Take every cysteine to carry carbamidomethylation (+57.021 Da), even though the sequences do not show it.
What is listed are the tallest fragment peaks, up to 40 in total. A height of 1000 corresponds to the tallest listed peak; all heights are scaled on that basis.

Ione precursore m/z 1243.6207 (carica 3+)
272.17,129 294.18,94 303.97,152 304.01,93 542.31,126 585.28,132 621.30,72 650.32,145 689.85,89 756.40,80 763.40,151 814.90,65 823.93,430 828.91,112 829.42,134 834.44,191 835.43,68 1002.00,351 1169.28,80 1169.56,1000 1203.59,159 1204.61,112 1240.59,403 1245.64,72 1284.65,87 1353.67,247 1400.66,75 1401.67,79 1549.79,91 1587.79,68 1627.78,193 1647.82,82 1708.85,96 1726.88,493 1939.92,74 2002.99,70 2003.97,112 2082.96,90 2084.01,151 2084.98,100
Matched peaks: 272.17 y2, 542.31 y5, 756.40 y7, 1169.56 y11, 585.28 y11^2, 1240.59 y12, 1353.67 y13, 1549.79 y15, 823.93 y16^2, 2002.99 y20, 1002.00 y20^2, 1284.65 b13, 1627.78 b16, 1726.88 b17, 1708.85 b17-H2O, 294.18 int(PPV)
Sequence: EVANAASDGLSRLDLDVPDSGPPVLAPSNDVDAAQPR - probable
Modifications: none
Formula: C157H254N46O59
Calculated monoisotopic mass: 3727.8289 Da
Explained intensity: 61%
Bonds covered: 11 of 36
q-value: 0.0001
Protein match: Pleckstrin homology domain-containing family O member 2 (PLEKHO2, Q32LQ1)
Protein's organism: Bos taurus
Order not fixed by the main ion series: E1-L13, D14-D16, P18-G21, P23-V24, P27-D30, V31-D32, A33-Q35, P36-R37

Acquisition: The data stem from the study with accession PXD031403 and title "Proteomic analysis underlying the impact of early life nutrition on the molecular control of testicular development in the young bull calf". The sample comes from Bos taurus. Recorded for this sample: material: testes parenchyma. Protein cleavage by trypsin. Instrument = Q Exactive; fragmentation = HCD.